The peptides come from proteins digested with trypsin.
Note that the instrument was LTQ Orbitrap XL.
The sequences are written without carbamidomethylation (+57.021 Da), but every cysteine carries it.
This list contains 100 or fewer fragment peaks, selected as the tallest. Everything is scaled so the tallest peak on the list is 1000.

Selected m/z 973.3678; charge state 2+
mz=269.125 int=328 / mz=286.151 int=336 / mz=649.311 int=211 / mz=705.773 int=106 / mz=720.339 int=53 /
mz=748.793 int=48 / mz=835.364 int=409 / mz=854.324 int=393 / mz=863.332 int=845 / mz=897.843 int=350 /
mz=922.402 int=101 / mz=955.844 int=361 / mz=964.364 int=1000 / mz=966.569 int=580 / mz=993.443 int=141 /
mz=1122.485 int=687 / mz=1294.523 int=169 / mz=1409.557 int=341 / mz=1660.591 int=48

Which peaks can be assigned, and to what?
1660.591 [y16] | 286.151 [b2 +ER] | 649.311 [b5 +PEH] | 720.339 [b6 +A] | 835.364 [b7 +D] | 922.402 [b8 +S] | 993.443 [b9 +A] | 1122.485 [b10 +E] | 1294.523 [b12 +GD] | 1409.557 [b13 +D] | 748.793 [b14²⁺ +S] | 863.332 [b16²⁺ +ND] | 269.125 [b2-NH3] | 854.324 [b16-H2O²⁺] | 897.843 [b17-H2O²⁺] | 964.364 [prec-H2O²⁺]

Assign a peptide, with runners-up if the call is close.
1. ERPEHADSAEGDDSNDSD - 99%

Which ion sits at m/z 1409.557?
m/z 1409.557 = b13; the first 13 residues (ERPEHADSAEGDD), charge 1+.

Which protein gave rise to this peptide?
Small ribosomal subunit protein bS6 (rpsF, Q88DE8), residues 117 to 134.

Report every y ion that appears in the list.
y16.